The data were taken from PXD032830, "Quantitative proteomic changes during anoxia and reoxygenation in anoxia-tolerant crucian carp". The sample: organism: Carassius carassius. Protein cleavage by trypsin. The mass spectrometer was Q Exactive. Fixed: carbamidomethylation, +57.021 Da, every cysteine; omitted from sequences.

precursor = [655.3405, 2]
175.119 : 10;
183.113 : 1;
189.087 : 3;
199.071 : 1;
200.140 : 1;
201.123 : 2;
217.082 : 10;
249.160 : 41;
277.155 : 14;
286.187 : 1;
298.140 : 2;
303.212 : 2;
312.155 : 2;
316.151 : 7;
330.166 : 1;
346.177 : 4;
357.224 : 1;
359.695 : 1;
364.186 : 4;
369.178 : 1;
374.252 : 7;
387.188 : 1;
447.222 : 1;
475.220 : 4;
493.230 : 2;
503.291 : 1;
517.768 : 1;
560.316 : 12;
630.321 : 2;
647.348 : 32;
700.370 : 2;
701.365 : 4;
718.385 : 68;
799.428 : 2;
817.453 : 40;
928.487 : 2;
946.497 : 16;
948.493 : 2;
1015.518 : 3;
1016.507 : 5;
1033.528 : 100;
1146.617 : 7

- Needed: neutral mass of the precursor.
  Result 1308.666 Da; calc: (m/z − 1.00728) × 2.

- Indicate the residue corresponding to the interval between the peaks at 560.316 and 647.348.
  Observed difference: 87.032. Matching residue: serine (S). Residue mass: 87.032.

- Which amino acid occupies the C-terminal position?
  Arginine, written R.

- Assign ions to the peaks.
  y1 175.119
int LS-H2O 183.113
int SE-CO 189.087
int SE-H2O 199.071
int AK 200.140
int LS 201.123
int SE 217.082
a2 249.160
b2 277.155
y2-NH3 286.187
int SEV-H2O 298.140
y2 303.212
int LSE-H2O 312.155
int SEV 316.151
int LSE 330.166
b3-H2O 346.177
y3-NH3 357.224
y7²⁺ 359.695
b3 364.186
y3 374.252
int SEVA 387.188
b4-H2O 475.220
b4 493.230
y4 503.291
y5 560.316
y6-NH3 630.321
y6 647.348
y7-H2O 700.370
y7-NH3 701.365
y7 718.385
y8 817.453
y9-H2O 928.487
y9 946.497
y10-H2O 1015.518
y10-NH3 1016.507
y10 1033.528
y11 1146.617

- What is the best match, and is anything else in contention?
  YLSEVASGEAKR
Certainty: firm, 99%

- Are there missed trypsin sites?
  Count: 1. Location: after K11.

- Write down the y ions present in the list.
  y1, y2, y3, y4, y5, y6, y7, y8, y9, y10 and y11.

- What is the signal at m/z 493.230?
  m/z 493.230 is labelled b4, which refers to the first 4 residues (YLSE), charge 1+.

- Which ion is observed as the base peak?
  What appears at m/z 1033.528 is y10, namely the last 10 residues (SEVASGEAKR), charge 1+.